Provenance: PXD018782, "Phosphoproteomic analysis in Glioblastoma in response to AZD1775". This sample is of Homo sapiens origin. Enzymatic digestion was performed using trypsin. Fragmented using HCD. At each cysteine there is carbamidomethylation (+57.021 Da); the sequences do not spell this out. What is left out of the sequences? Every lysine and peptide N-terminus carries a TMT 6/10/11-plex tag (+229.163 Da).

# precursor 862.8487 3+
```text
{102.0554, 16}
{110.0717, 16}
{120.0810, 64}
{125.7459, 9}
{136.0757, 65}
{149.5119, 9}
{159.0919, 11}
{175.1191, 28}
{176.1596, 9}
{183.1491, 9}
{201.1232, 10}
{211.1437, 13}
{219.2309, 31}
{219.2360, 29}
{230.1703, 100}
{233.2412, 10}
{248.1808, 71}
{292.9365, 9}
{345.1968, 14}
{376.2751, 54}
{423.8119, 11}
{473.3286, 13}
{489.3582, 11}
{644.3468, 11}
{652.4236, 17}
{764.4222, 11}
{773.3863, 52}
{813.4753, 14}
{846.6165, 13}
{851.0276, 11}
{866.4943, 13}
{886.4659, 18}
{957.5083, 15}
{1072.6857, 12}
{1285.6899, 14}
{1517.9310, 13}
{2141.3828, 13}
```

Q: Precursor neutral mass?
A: Applying (m/z − 1.00728) × 3 yields 2585.524 Da.

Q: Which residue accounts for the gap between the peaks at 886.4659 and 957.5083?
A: Gap of 71.0424 observed, consistent with residue mass 71.0371 for alanine (A).

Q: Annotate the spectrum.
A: whole tag 230.1703, y1 376.2751, b5 773.3863, b6 886.4659, imm E 102.0554, b7 957.5083, b1 345.1968, y3 846.6165, y11++ 851.0276, y2 489.3582, y3++ 423.8119, b4 644.3468

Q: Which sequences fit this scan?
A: DLADELALVDVIEDKLK [firm, 99%]

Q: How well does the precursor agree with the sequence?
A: The calculated m/z equals 862.8451; accordingly, the error equals +4.1 ppm.

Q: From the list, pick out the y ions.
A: y1, y2, y3 and y11.

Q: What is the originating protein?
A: L-lactate dehydrogenase A chain (LDHA, P00338), residues 43 to 59.